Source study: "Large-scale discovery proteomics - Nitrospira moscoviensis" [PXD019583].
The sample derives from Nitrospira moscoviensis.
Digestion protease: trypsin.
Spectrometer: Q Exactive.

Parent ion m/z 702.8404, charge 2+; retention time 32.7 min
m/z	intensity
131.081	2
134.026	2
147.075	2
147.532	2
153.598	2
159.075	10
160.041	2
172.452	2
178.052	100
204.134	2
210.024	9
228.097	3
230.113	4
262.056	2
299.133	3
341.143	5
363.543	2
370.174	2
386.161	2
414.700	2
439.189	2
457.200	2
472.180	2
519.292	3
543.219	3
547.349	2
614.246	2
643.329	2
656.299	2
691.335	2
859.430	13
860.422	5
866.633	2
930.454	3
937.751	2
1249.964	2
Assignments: 204.13: y2 +GK, 519.29: y5 +MAL, 691.34: y7 +GD, 859.43: y9 +PA, 930.45: y10 +A, 159.08: b2 +TG, 230.11: b3 +A, 299.13: b4-18, 386.16: b5-18, 457.20: b6-18, 131.08: a2, 341.14: PAGD internal, 472.18: PAGDM internal, 543.22: PAGDMA internal
Best candidate: TGASSAAPAGDMALGK [90%]
Modified residues: none
Elemental formula: C57H97N17O22S
Calculated monoisotopic mass: 1403.6715 Da
Precursor error: -3.7 ppm
Bond coverage: 7 of 15
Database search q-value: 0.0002
Source protein: Uncharacterized protein (NITMOv2_3651, A0A0K2GGF5)
Position in protein: 336-351
Precursor neutral mass: 1403.666 Da